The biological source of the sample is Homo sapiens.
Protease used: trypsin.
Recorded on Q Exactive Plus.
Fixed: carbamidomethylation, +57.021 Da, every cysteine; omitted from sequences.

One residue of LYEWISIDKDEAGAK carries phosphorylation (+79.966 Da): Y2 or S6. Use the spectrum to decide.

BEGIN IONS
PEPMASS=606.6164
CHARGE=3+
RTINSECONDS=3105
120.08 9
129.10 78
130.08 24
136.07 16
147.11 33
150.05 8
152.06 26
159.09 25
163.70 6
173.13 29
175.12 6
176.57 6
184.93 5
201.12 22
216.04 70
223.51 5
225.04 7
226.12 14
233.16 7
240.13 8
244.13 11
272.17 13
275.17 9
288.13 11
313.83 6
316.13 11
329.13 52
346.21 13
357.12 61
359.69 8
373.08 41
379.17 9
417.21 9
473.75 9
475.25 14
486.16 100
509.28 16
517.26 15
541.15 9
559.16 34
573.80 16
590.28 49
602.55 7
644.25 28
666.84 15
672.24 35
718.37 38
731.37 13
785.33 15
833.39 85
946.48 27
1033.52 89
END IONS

The residue carrying it is Y2: LY(ph)EWISIDKDEAGAK. What is seen for b2 at 357.12, b3 at 486.16 and y10 at 1033.52 fits Y2 and does not fit S6.

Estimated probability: 99%
Labelled peaks: 129.10 y1-H2O, 147.11 y1, 159.09 W immonium, 201.12 y2-NH3, 216.04 Y(ph) immonium, 244.13 int(DK), 275.17 y3, 288.13 int(EW-CO), 316.13 int(EW), 329.13 a2, 346.21 y4, 357.12 b2, 359.69 y7^2, 373.08 int(Y(ph)E), 417.21 y8^2, 473.75 y9^2, 475.25 y5, 486.16 b3, 517.26 y10^2, 541.15 int(Y(ph)EW-H2O), 559.16 int(Y(ph)EW), 573.80 y11^2, 590.28 y6, 644.25 a4, 666.84 y12^2, 672.24 b4, 718.37 y7, 731.37 y13^2, 785.33 b5, 833.39 y8, 946.48 y9, 1033.52 y10